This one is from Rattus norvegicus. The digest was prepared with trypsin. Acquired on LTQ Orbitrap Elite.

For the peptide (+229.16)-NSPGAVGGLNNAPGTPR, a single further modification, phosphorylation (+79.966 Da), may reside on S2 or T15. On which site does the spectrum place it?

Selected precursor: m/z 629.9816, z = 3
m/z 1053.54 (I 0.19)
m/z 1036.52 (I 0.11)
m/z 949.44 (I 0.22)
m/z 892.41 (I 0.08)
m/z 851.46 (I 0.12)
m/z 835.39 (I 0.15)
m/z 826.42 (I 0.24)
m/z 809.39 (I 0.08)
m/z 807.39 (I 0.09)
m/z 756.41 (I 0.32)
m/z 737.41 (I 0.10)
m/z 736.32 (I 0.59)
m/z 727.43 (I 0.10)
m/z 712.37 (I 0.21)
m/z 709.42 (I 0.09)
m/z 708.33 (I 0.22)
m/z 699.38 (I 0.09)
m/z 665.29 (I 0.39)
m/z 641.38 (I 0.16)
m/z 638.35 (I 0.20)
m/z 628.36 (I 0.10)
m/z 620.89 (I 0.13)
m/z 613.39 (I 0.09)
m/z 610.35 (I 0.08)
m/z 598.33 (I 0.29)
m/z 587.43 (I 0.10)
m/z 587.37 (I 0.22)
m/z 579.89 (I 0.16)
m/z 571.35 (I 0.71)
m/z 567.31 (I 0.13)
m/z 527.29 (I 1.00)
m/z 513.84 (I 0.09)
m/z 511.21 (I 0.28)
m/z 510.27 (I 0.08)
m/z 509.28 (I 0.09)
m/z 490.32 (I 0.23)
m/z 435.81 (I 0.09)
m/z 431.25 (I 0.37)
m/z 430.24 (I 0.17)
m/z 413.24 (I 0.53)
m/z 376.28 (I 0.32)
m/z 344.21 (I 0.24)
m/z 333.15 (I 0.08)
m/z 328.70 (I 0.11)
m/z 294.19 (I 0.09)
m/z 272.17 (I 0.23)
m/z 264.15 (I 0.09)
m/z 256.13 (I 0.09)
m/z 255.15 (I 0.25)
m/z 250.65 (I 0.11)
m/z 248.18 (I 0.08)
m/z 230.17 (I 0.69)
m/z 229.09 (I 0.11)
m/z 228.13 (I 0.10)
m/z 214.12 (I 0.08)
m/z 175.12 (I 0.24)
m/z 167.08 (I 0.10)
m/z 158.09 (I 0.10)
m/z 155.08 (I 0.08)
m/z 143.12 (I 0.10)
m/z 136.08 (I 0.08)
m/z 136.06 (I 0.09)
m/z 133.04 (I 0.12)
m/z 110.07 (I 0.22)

The modification resides on S2; written in full, (+229.16)-NS(+79.97)PGAVGGLNNAPGTPR. Evidence: y5 at 527.29, b4 at 665.29 and b5 at 736.32. Fits S2. Does not fit T15.

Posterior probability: 0.99
Fragment annotation: 155.08 int PG, 158.09 y1-NH3, 175.12 y1, 214.12 int VGG, 228.13 int LN, 229.09 int NN, 230.17 intact tag, 255.15 y2-NH3, 256.13 int PGT, 264.15 y5(2+), 272.17 y2, 344.21 b1, 413.24 b2-H3PO4, 430.24 y4, 509.28 y5-H2O, 510.27 y5-NH3, 511.21 b2, 527.29 y5, 567.31 b4-H3PO4, 598.33 y6, 638.35 b5-H3PO4, 665.29 b4, 708.33 a5, 712.37 y7, 736.32 b5, 737.41 b6-H3PO4, 807.39 a6, 809.39 y8-NH3, 826.42 y8, 835.39 b6, 851.46 b8-H3PO4, 892.41 b7, 949.44 b8, 1036.52 y11-NH3, 1053.54 y11